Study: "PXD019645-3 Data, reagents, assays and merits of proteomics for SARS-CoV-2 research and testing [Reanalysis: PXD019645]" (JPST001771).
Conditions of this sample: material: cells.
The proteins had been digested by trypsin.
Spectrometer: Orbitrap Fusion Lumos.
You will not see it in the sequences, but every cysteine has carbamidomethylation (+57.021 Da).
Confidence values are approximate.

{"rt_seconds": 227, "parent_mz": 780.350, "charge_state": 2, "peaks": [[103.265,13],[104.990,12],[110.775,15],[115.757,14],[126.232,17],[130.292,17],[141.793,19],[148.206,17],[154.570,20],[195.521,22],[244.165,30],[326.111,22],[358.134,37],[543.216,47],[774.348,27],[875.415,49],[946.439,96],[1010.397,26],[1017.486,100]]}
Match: [Acetyl]-SGNGNAAATAEENSPK, highly likely
Molecular formula: C61H98N20O28; Intensity explained: 64%; Bond coverage: 6 of 15; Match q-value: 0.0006; Order not shown by the fragments: S1-G4, N5-A6, A10-S14, P15-K16
Annotation:
244.165 y2
358.134 b4
543.216 b6
774.348 y7
875.415 y8
946.439 y9
1017.486 y10